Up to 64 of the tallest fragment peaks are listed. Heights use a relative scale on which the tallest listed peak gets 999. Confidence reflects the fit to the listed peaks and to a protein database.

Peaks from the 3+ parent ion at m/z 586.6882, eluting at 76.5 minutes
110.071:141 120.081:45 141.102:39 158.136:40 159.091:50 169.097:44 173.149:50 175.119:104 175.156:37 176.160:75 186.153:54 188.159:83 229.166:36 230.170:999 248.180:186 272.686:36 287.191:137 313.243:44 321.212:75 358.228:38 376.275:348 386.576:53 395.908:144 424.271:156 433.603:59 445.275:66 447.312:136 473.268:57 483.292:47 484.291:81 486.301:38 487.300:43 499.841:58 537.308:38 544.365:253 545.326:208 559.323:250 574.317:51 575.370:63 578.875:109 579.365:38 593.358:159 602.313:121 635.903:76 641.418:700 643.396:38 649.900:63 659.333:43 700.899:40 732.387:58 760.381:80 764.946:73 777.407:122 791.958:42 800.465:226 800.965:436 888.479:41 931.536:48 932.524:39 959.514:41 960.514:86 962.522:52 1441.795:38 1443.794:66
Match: [TMT6plex]-GWEGTK[TMT6plex]PPAK[TMT6plex] (0.99)
PTMs: a TMT 6/10/11-plex tag on the N-terminus, a TMT 6/10/11-plex tag on K6 and a TMT 6/10/11-plex tag on K10; Formula: C73[13C]12H135N16[15N]3O20; Precursor mass error: -0.9 ppm; Matched intensity: 50%; Bond coverage: 9 of 9; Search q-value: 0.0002; Organism: Mus musculus; Residues the ladder does not order: none
Peak identities:
y1: 376.275
y2: 447.312
y3: 544.365
y3^2+: 272.686
y4: 641.418
y4^2+: 321.212
y5^2+: 499.841
y7^2+: 578.875
y8^2+: 643.396
b1: 287.191
b2: 473.268
b3: 602.313
b4: 659.333
b5: 760.381
b6^2+: 559.323
a2: 445.275
a3: 574.317
a5: 732.387
imm. W: 159.091
intact tag: 230.170

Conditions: The sample was taken from Mus musculus. Experimental condition: material: primary lung fibroblasts; tmt channels: control, hypoosmotic, hyperosmotic, low temperature, high temperature (duplicates) mixed in one run. Cleaved with trypsin. MS2 spectra: HCD, acquired on Q Exactive.